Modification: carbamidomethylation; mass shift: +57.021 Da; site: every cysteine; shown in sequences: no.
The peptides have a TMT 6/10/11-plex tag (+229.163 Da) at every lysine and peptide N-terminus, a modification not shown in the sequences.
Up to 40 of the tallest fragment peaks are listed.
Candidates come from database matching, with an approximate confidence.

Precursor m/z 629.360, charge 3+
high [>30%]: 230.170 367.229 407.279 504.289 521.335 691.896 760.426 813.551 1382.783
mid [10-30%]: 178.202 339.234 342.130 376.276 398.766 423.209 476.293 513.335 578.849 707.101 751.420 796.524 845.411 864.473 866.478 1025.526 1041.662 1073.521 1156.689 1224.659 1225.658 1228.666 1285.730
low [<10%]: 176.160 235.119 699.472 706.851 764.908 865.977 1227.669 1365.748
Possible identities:
1. HHPEDVEPALRK, 0.99
Modifications: only the fixed ones | Calculated monoisotopic mass: 1885.0576 Da | Share of listed intensity explained: 83% | Bond coverage: 7 of 11 | Neutral mass: 1885.058 Da | Order not fixed by the main ion series: V6-E7, P8-R11
Fragment matches:
intact tag 230.170
int. HP 235.119
a1 339.234
int. PED 342.130
b1 367.229
y1 376.276
y5-NH3++ 398.766
y5++ 407.279
b5++ 423.209
a2 476.293
b2 504.289
y7++ 521.335
y8++ 578.849
y10++ 691.896
y4-NH3 699.472
y11-H2O++ 751.420
y11++ 760.426
y5-NH3 796.524
y5 813.551
b5 845.411
y7 1041.662
b7 1073.521
y8 1156.689
y9 1285.730
y10-NH3 1365.748
y10 1382.783

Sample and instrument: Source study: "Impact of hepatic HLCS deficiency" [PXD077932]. Source organism: Mus musculus. Conditions of this sample: run type: fraction series; material: liver; genotype: Hlcs floxed; time: 24 h fasted; tmt mix: eGFP-injected control and iCre-injected Hlcs liver knockout; fraction: 16. The sample was digested using trypsin. Instrument: Orbitrap Fusion Lumos (fragmentation by HCD).